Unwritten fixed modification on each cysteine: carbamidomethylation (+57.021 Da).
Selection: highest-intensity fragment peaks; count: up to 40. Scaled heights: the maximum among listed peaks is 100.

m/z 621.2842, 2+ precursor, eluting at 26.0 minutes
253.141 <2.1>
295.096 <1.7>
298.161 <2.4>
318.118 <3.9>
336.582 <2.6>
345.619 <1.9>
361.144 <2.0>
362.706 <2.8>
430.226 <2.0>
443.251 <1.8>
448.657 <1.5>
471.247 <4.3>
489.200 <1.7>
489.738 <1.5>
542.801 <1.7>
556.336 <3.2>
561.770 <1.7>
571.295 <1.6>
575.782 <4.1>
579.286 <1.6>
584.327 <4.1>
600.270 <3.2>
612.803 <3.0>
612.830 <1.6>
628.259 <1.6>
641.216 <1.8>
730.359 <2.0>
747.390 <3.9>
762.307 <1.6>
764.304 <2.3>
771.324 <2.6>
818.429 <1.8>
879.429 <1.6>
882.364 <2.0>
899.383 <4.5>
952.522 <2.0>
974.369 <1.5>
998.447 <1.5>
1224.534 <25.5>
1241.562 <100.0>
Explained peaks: [(318.118, "y(2)-17"), (443.251, "a(3)"), (471.247, "b(3)"), (556.336, "a(4)"), (584.327, "b(4)"), (641.216, "y(4)-17"), (730.359, "b(5)-17"), (747.390, "b(5)"), (771.324, "y(5)"), (882.364, "y(6)-17"), (899.383, "y(6)"), (1241.562, "prec")]
Assignment: RWQIYCCR
Est. probability: 90%
Share of listed intensity explained: 63%
Bonds covered: 4 of 7
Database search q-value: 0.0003
Neutral mass: 1240.554 Da
Order not fixed by the main ion series: R1-W2, C6-R8

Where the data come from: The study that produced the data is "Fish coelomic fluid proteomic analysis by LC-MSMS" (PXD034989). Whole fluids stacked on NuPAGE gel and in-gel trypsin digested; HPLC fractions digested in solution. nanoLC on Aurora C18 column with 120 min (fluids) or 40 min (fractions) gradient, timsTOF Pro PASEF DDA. Digested with trypsin. Measurements were performed with timsTOF Pro as the instrument.